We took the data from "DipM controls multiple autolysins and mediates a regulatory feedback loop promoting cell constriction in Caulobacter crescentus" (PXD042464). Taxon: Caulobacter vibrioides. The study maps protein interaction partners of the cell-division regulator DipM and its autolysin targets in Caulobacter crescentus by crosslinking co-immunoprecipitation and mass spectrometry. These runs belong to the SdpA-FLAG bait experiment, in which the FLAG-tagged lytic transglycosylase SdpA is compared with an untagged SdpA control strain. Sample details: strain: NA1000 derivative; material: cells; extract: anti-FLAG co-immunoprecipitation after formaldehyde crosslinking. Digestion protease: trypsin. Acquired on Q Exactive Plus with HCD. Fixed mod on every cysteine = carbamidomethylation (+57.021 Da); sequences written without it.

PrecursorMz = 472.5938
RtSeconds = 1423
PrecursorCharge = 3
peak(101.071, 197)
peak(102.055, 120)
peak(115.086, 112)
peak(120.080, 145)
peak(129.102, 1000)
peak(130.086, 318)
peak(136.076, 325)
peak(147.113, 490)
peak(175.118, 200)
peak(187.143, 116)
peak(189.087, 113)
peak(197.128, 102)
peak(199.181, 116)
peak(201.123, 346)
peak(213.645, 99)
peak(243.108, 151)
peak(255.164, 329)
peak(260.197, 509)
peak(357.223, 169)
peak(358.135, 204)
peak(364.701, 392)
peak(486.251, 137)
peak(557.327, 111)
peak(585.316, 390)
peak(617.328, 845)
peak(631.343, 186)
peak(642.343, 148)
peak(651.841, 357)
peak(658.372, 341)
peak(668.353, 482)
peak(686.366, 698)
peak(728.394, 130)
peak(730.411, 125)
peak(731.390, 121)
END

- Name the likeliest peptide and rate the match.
  LSRPMTINQDLK
Chance of being right: 99%

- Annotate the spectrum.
  immonium Q	101.071
y1-H2O	129.102
y1-NH3	130.086
y1	147.113
b2	201.123
internal-NQ	243.108
y2	260.197
b3	357.223
internal-NQD	358.135
y4-NH3	486.251
b5	585.316
y5	617.328
y11++	651.841
a6	658.372
b6-H2O	668.353
b6	686.366
y6	730.411